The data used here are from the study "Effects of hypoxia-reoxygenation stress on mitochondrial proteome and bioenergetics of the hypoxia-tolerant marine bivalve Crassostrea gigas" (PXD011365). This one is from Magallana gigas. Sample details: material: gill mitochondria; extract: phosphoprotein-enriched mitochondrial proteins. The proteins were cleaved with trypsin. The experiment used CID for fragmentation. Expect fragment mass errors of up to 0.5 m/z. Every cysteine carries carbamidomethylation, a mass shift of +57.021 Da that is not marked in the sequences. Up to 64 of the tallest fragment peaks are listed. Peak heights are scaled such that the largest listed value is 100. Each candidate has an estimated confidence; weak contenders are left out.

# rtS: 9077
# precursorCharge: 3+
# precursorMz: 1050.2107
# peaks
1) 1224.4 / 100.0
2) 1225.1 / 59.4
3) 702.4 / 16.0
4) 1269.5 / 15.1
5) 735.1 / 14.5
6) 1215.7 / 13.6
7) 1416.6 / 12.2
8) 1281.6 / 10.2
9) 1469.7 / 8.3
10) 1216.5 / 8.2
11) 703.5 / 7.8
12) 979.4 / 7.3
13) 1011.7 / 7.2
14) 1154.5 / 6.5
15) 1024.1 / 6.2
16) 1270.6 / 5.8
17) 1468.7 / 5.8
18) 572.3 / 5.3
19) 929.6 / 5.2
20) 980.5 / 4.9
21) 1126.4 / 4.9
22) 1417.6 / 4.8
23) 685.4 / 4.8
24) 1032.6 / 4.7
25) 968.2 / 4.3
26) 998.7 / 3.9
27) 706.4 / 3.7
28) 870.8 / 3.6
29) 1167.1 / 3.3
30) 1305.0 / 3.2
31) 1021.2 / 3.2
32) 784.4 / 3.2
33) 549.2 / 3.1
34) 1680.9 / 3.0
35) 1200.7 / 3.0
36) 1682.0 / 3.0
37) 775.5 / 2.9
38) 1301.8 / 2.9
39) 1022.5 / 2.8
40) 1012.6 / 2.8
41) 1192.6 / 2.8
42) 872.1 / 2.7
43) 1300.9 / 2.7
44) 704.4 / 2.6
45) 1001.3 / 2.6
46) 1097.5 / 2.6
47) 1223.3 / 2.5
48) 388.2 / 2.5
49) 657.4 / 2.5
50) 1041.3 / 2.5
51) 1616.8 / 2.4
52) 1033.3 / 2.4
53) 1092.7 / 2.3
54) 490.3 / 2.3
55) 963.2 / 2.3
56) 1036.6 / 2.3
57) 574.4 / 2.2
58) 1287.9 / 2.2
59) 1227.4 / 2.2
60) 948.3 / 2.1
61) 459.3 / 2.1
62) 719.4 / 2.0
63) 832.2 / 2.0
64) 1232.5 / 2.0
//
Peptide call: LQLYAIPVNDPSQQLPGVYNYLINCQK
How sure: 90%
Modifications: only the fixed ones
Calculated monoisotopic mass: 3147.6063 Da
Precursor mass error: +1.3 ppm
Matched intensity: 45%
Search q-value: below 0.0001
Observed mass: 3147.610 Da
Residues the ladder does not order: L1-I6, P7-D10, S12-Q14, P16-V18, Y19-I23, N24-K27
Peak identities:
ion	m/z
y4	549.2
b5-NH3	572.3
b6-NH3	685.4
b6	702.4
b6 isotope	703.5
y12++	735.1
b14++	784.4
y16++	963.2
y17++	1011.7
y9	1215.7
y9 isotope	1216.5
y21++	1224.4
b23++	1300.9
y12	1468.7
b15	1680.9
b15 isotope	1682.0